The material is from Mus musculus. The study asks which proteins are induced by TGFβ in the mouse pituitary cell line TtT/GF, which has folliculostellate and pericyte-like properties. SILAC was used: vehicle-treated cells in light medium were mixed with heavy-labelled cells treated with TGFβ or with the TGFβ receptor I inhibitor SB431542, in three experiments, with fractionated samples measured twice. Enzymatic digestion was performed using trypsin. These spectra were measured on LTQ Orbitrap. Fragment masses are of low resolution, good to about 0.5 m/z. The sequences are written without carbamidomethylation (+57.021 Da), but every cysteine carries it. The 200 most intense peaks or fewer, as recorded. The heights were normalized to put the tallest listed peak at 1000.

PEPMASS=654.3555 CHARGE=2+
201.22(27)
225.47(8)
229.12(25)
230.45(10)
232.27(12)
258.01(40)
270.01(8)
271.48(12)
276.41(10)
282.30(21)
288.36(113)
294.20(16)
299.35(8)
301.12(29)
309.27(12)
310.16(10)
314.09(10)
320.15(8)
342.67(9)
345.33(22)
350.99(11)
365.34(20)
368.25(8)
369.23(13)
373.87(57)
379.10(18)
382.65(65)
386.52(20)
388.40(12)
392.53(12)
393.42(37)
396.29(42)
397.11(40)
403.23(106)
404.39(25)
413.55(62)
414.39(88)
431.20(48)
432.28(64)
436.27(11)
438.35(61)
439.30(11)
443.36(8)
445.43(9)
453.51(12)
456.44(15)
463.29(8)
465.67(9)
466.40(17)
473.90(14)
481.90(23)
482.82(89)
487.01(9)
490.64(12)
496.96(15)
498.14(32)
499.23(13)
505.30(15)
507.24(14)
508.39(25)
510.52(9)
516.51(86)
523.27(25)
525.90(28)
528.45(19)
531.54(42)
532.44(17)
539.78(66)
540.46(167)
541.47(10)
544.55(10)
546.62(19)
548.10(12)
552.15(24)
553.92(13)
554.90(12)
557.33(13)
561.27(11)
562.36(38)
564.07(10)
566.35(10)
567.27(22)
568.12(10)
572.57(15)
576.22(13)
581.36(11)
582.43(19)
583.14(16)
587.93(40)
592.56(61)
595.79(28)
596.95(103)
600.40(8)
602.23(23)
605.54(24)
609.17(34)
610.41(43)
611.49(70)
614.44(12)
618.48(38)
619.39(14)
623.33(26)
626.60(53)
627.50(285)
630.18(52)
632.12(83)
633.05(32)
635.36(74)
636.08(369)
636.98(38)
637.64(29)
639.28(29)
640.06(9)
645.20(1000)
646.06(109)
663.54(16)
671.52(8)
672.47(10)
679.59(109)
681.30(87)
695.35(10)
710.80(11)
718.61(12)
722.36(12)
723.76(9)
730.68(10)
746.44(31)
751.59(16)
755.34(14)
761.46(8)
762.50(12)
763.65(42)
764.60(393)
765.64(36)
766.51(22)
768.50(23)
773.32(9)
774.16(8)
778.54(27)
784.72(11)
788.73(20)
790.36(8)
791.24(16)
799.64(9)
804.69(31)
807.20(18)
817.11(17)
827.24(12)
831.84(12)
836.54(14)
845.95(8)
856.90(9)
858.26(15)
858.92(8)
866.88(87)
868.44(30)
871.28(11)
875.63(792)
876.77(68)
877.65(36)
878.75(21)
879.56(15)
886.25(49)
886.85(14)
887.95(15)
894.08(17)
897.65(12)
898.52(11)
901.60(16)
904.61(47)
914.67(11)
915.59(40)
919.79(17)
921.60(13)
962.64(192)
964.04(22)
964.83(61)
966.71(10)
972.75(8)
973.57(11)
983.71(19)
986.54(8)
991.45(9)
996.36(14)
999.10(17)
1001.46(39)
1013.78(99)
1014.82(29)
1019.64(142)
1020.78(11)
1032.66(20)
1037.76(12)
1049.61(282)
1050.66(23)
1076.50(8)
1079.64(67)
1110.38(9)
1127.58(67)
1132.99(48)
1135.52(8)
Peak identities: {"393.42": "y3 +VLR(+6)", "540.46": "y4 +F", "627.50": "y5 +S", "764.60": "y6 +H", "482.82": "y8++ +SL", "1079.64": "y9 +D", "596.95": "y10++ +L", "229.12": "b2 +DL", "431.20": "b4 +DS", "681.30": "b6 +LH", "768.50": "b7 +S", "915.59": "b8 +F", "1127.58": "b10 +VL", "610.41": "y5-NH3", "201.22": "a2", "403.23": "a4", "645.20": "precursor-H2O++", "541.47": "y4 isotope", "765.64": "y6 isotope"}
Putative IDs:
1) DLDSLHSFVLR(+6) [0.99]
Modified residues: a heavy SILAC label on R11; Theoretical neutral mass: 1306.6977 Da; Organism: Mus musculus; Neutral mass: 1306.696 Da; Order not shown by the fragments: V9-L10